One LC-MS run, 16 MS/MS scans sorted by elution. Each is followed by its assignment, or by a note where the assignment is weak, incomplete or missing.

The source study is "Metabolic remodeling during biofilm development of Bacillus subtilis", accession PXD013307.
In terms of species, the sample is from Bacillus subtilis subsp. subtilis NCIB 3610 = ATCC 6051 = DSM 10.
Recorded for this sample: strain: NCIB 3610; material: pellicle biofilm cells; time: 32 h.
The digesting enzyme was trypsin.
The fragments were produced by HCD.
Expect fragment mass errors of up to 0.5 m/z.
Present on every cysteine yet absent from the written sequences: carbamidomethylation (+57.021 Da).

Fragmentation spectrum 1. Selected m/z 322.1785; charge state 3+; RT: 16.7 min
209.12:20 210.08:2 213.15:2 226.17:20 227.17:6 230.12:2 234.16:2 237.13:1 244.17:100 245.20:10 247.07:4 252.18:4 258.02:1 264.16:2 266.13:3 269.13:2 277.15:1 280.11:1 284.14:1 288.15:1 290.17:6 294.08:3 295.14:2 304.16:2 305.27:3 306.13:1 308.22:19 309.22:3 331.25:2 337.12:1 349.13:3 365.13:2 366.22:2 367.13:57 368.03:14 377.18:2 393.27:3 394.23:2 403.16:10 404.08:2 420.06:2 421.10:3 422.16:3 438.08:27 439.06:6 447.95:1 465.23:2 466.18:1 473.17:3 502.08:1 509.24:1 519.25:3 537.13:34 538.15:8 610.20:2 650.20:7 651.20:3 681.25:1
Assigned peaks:
244.17 → y2+
473.17 → y5+
226.17 → y2-H2O+
Sequence: ALVAHGGDPK, highly likely, 90%
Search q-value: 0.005

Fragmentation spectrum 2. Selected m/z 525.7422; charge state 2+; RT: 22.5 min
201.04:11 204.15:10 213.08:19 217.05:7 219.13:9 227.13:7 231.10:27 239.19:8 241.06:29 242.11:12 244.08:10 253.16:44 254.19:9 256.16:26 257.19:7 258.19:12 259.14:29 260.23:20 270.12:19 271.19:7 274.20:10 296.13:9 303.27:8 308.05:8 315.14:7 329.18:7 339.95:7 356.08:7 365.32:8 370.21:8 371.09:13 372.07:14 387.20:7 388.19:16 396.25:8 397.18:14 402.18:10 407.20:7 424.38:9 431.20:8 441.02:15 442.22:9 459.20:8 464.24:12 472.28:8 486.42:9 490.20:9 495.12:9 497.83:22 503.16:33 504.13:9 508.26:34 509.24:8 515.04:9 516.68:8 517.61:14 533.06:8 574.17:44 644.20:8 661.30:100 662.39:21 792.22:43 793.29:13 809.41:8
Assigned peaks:
388.19 → y3+
503.16 → y4+
574.17 → y5+
661.30 → y6+
792.22 → y7+
259.14 → b2+
370.21 → y3-H2O+
644.20 → y6-NH3+
241.06 → b2-H2O+
372.07 → b3-H2O+
459.20 → b4-H2O+
231.10 → a2+
516.68 → prec-H2O++
504.13 → y4+ M+1
662.39 → y6+ M+1
793.29 → y7+ M+1
Sequence: EEMSADQLK, almost certain, 99%
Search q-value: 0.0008

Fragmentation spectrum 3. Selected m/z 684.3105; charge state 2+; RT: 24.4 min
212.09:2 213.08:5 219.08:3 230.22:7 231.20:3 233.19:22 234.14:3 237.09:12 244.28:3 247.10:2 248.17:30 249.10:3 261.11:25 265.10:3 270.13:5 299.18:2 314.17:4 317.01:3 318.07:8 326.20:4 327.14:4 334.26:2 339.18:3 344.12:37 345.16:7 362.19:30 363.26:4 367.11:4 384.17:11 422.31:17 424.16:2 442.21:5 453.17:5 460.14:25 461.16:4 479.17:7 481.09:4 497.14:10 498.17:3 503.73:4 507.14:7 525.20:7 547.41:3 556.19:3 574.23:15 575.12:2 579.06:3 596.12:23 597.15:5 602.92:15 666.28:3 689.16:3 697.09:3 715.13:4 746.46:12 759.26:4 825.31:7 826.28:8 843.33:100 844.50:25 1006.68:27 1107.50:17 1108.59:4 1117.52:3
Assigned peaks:
248.17 → y2+
460.14 → y4+
574.23 → y5+
746.46 → y7+
843.33 → y8+
422.31 → y8++
503.73 → y9++
1107.50 → y10+
602.92 → y11++
261.11 → b2+
362.19 → b3+
525.20 → b4+
230.22 → y2-H2O+
442.21 → y4-H2O+
556.19 → y5-H2O+
825.31 → y8-H2O+
826.28 → y8-NH3+
344.12 → b3-H2O+
507.14 → b4-H2O+
233.19 → a2+
334.26 → a3+
497.14 → a4+
461.16 → y4+ M+1
575.12 → y5+ M+1
844.50 → y8+ M+1
1108.59 → y10+ M+1
Sequence: YPTYPGDNPDTK, almost certain, 99%
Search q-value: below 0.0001

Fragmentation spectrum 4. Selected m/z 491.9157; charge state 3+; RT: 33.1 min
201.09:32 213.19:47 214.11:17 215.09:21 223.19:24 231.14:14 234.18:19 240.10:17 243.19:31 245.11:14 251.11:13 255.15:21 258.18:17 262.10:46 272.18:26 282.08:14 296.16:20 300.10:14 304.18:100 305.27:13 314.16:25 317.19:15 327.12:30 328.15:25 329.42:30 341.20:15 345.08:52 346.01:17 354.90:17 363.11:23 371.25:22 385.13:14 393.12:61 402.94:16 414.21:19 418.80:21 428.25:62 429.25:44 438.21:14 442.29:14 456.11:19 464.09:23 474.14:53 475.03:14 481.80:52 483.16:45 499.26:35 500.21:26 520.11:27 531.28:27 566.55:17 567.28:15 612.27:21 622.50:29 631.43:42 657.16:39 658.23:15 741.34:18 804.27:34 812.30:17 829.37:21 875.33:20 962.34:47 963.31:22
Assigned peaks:
304.18 → y2+
520.11 → y4+
657.16 → y5+
804.27 → y6+
402.94 → y6++
875.33 → y7+
438.21 → y7++
962.34 → y8+
481.80 → y8++
531.28 → y9++
566.55 → y10++
631.43 → y11++
213.19 → b2+
300.10 → b6++
314.16 → a3+
658.23 → y5+ M+1
963.31 → y8+ M+1
Sequence: VLEAVSAFHTDER, almost certain, 99%
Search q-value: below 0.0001

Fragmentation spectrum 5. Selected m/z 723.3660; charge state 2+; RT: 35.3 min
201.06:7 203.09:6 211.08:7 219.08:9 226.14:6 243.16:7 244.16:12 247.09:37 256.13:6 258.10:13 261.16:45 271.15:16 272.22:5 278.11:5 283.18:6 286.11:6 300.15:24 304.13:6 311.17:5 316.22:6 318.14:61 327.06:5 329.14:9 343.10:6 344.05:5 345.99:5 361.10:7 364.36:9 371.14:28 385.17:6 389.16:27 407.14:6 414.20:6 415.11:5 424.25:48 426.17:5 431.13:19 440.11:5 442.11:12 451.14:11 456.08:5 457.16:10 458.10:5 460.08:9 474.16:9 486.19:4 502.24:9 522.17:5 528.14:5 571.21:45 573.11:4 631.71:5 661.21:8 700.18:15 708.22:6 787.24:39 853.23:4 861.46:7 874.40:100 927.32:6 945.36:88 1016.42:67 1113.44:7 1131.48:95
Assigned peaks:
318.14 → y3+
661.21 → y8+
861.46 → y10+
431.13 → y10++
300.15 → b3+
371.14 → b4+
486.19 → b5+
343.10 → a4+
Sequence: DALADVSIGAAGSNGK, about even, 50% / GNVEELNSTLQNK, less likely, 5%
The fragments do not clearly separate these candidates.

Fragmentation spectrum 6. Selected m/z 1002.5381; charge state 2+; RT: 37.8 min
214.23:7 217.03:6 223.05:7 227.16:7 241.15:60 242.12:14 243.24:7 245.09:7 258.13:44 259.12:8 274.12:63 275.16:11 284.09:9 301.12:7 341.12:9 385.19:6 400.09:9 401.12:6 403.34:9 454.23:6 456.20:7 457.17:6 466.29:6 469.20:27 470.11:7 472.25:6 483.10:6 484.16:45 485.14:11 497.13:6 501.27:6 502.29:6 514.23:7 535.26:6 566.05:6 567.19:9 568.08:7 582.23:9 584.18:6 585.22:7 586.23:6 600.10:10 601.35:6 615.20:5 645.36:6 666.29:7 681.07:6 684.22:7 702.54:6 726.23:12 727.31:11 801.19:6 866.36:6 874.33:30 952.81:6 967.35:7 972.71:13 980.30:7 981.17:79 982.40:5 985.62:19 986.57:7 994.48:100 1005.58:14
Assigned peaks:
274.12 → y2+
874.33 → y15++
258.13 → b2+
484.16 → b4+
726.23 → b7+
385.19 → y3-H2O+
514.23 → y4-NH3+
582.23 → y9-H2O++
241.15 → b2-NH3+
466.29 → b4-H2O+
456.20 → a4+
403.34 → y3+ or b8-H2O++
994.48 → prec-NH3++
485.14 → b4+ M+1
Sequence: TRPEGGKPFVQYLQEVR, highly likely, 90%
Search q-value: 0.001

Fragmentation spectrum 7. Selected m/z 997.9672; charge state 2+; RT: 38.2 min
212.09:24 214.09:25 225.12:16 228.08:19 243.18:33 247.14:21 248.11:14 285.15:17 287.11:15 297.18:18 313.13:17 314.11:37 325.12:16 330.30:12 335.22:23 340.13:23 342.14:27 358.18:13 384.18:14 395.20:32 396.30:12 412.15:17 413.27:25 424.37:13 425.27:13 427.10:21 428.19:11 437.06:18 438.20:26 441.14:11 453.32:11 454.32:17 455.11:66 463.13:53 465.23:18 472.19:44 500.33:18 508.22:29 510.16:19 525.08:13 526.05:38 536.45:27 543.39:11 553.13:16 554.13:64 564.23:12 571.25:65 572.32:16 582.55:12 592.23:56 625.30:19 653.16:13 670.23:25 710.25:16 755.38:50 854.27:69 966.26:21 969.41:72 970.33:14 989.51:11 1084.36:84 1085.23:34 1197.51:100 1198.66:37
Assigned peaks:
335.22 → y2+
463.13 → y3+
592.23 → y4+
755.38 → y5+
854.27 → y6+
969.41 → y7+
1084.36 → y8+
1197.51 → y9+
358.18 → b4+
472.19 → b5+
571.25 → b6+
670.23 → b7+
212.09 → b3-H2O+
340.13 → b4-H2O+
455.11 → b5-NH3+
554.13 → b6-NH3+
572.32 → b6+ M+1
970.33 → y7+ M+1
1085.23 → y8+ M+1
1198.66 → y9+ M+1
Sequence: ASAQNVVQLDDVYEQCR, almost certain, 99%
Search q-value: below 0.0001

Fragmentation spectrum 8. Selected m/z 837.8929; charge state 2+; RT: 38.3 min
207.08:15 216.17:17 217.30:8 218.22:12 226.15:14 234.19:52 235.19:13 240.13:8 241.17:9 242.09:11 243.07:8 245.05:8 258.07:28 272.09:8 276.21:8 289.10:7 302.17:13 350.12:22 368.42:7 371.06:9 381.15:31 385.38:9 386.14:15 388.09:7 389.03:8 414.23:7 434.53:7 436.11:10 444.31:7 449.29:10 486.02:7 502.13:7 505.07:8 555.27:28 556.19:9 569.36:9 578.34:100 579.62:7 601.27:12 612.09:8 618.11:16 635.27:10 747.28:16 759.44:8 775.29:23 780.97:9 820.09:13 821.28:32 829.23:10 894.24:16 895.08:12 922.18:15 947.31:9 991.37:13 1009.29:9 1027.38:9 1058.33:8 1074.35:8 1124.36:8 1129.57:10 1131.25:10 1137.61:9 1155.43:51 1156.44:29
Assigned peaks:
234.19 → y2+
381.15 → y3+
601.27 → y5+
1058.33 → y9+
1155.43 → y10+
578.34 → y10++
258.07 → b3+
1074.35 → b10+
414.23 → y7-H2O++
240.13 → b3-H2O+
388.09 → b4-NH3+
502.13 → b5-H2O+
1156.44 → y10+ M+1
Sequence: GLSFDPGREDGYFSK, almost certain, 99%
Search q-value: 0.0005

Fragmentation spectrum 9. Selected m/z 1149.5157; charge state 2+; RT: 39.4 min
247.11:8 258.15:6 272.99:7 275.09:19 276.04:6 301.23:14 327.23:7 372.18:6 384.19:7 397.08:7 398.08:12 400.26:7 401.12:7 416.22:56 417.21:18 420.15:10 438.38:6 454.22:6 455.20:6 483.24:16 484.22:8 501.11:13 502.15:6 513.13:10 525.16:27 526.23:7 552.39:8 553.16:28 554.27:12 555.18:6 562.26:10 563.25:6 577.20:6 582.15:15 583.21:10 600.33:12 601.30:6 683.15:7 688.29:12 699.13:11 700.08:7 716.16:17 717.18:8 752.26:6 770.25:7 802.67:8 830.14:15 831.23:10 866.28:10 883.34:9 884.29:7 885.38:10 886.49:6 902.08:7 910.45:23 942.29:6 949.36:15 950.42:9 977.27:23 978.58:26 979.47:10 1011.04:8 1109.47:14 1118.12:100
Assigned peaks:
577.20 → y5+
949.36 → y9+
416.22 → b3+
553.16 → b4+
716.16 → b5+
830.14 → b6+
977.27 → b7+
398.08 → b3-H2O+
525.16 → a4+
688.29 → a5+ or y6-H2O+
417.21 → b3+ M+1
554.27 → b4+ M+1
717.18 → b5+ M+1
831.23 → b6+ M+1
950.42 → y9+ M+1
Sequence: FMHHYNFPQFSVGETGPM[Oxidation]R, highly likely, 90%
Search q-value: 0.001

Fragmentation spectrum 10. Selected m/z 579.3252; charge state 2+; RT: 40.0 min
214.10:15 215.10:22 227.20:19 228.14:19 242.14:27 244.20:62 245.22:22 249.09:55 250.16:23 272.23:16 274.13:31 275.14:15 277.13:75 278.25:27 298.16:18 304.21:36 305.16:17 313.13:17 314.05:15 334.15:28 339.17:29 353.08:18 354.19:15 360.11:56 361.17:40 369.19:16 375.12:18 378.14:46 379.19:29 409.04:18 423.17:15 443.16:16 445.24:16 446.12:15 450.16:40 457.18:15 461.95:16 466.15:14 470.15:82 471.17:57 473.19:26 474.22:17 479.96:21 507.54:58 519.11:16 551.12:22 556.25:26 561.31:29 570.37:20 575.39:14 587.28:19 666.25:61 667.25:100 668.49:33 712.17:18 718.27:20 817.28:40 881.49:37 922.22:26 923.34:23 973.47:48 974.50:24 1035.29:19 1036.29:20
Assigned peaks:
375.12 → y3+
718.27 → y6+
360.11 → y6++
817.28 → y7+
973.47 → y9+
242.14 → b3+
214.10 → a3+
313.13 → a4+
570.37 → prec-H2O++
974.50 → y9+ M+1
Sequence: AIGVVDVEIDK, highly likely, 95%
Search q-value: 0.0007

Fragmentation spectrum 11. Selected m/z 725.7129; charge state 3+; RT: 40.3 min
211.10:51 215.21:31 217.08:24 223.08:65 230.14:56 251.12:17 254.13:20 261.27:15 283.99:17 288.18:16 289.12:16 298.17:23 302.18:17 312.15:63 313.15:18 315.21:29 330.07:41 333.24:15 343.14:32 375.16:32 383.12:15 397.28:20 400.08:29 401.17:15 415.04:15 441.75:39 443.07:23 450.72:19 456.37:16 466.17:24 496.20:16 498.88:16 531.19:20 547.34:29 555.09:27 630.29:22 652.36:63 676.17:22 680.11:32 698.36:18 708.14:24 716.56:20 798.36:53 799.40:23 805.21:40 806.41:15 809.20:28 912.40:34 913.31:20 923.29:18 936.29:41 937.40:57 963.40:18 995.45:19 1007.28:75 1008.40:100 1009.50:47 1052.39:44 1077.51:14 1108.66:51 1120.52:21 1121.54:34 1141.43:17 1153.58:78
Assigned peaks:
531.19 → y5+
630.29 → y6+
798.36 → y8+
912.40 → y9+
251.12 → b2+
680.11 → b6+
330.07 → b3-H2O+
223.08 → a2+
400.08 → y4-H2O+ or y8++
963.40 → y19++ or b19-H2O++
799.40 → y8+ M+1
913.31 → y9+ M+1
Sequence: SYPGFKPGTNTINPAVIEGGR, highly likely, 90%
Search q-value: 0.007

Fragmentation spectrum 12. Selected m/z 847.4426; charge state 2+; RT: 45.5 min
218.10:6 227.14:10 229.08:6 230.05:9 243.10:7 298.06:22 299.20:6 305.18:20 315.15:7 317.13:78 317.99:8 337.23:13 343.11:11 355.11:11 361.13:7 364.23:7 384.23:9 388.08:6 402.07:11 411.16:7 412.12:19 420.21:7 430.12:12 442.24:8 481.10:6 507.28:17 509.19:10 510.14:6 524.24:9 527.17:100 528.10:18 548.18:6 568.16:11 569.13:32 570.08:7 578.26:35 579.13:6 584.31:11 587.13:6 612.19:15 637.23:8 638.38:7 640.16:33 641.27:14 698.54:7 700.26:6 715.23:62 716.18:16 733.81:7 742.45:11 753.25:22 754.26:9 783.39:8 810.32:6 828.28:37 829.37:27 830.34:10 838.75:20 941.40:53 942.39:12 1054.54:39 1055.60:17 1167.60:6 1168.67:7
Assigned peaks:
218.10 → y2+
305.18 → y3+
420.21 → y4+
507.28 → y5+
578.26 → y6+
715.23 → y7+
828.28 → y8+
941.40 → y9+
1054.54 → y10+
1167.60 → y11+
584.31 → y11++
742.45 → y15++
298.06 → b3+
355.11 → b4+
412.12 → b5+
527.17 → b6+
640.16 → b7+
753.25 → b8+
402.07 → y4-H2O+
810.32 → y8-H2O+
337.23 → b4-H2O+
509.19 → b6-H2O+
612.19 → a7+
528.10 → b6+ M+1
579.13 → y6+ M+1
641.27 → b7+ M+1
716.18 → y7+ M+1
754.26 → b8+ M+1
942.39 → y9+ M+1
1055.60 → y10+ M+1
Sequence: [Gln->pyro-Glu]-QVSGGDIILLHASDSAK, almost certain, 99%
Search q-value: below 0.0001

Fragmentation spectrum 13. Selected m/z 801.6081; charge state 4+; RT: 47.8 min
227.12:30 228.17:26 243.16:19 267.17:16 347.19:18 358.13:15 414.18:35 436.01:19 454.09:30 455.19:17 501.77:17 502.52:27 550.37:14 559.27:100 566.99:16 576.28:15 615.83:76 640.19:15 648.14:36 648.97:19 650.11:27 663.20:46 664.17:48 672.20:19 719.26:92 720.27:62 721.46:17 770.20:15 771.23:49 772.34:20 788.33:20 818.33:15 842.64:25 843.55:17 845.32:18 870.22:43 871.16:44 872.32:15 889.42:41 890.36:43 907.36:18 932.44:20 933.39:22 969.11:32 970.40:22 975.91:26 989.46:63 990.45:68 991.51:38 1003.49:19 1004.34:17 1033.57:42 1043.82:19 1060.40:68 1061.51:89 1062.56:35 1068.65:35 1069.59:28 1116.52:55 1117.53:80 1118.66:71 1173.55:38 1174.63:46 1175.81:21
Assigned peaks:
576.28 → y5+
770.20 → y7+
907.36 → y8+
788.33 → y13++
845.32 → y14++
975.91 → y16++
267.17 → b2+
414.18 → b3+
640.19 → b5+
771.23 → b6+
870.22 → b7+
436.01 → b7++
889.42 → y8-H2O+
1068.65 → y18++ or b9+
772.34 → b6+ M+1
Sequence: EHFPEMVVVADTCLCEYTDHGHCGLVK, almost certain, 99%
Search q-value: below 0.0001

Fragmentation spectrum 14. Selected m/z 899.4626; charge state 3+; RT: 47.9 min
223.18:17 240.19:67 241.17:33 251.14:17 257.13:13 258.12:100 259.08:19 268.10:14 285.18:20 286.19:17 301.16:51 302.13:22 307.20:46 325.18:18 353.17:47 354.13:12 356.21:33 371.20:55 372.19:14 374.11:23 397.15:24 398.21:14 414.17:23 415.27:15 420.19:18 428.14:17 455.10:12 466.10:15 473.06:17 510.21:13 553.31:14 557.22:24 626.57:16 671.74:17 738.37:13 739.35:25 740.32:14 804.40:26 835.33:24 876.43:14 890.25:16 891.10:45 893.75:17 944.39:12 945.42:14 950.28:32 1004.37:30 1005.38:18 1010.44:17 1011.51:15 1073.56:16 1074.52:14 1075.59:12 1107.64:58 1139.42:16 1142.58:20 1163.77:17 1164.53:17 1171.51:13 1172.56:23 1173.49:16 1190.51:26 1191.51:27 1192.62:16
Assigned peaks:
307.20 → y2+
420.19 → y3+
557.22 → y4+
804.40 → y6+
1004.37 → y8+
1190.51 → y9+
950.28 → y15++
1163.77 → y19++
258.12 → b2+
371.20 → b3+
1139.42 → b19++
1172.56 → y9-H2O+
240.19 → b2-H2O+
353.17 → b3-H2O+
893.75 → prec-H2O+++
372.19 → b3+ M+1
1005.38 → y8+ M+1
Sequence: EQLIGEKPTLIHFWSISCHLCK, highly likely, 90%
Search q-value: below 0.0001

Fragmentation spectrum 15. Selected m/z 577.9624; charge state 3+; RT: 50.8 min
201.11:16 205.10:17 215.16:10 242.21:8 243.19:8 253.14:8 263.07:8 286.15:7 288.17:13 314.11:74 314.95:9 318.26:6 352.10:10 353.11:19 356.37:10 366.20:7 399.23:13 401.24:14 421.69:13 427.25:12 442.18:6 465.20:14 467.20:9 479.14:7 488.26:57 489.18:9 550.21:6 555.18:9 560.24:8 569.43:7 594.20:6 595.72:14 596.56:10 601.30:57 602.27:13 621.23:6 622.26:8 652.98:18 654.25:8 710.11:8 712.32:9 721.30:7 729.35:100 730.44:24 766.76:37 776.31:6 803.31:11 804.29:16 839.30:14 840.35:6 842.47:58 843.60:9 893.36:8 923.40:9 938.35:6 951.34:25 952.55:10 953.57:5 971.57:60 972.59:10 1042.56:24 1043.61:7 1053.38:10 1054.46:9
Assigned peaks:
467.20 → y3+
839.30 → y6+
938.35 → y7+
1053.38 → y8+
595.72 → y9++
710.11 → y11++
766.76 → y12++
201.11 → b2+
314.11 → b3+
893.36 → b8+
776.31 → b7-H2O+
840.35 → y6+ M+1
Sequence: SILDIHDVSVWYER, almost certain, 99%
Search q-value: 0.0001

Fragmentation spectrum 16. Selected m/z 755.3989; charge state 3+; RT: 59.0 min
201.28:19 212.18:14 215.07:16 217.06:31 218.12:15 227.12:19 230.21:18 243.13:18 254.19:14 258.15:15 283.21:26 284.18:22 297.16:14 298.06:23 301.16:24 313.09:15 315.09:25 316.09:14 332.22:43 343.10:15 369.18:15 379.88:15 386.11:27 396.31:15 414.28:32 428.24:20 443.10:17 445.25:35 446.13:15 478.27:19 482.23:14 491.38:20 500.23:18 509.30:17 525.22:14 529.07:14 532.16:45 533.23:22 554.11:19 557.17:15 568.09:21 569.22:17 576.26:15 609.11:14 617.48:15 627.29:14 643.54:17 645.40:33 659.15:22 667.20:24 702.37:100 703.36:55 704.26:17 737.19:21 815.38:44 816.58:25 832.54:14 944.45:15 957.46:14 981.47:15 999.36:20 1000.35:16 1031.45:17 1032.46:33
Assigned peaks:
332.22 → y3+
445.25 → y4+
532.16 → y5+
645.40 → y6+
702.37 → y7+
815.38 → y8+
944.45 → y9+
1031.45 → y10+
230.21 → b3+
301.16 → b4+
414.28 → b5+
999.36 → b11+
500.23 → b11++
617.48 → b13++
315.09 → y3-NH3+
428.24 → y4-NH3+
491.38 → b11-H2O++
703.36 → y7+ M+1
816.58 → y8+ M+1
Sequence: AGTAIGTIANEYASELGLSINAK, almost certain, 99%
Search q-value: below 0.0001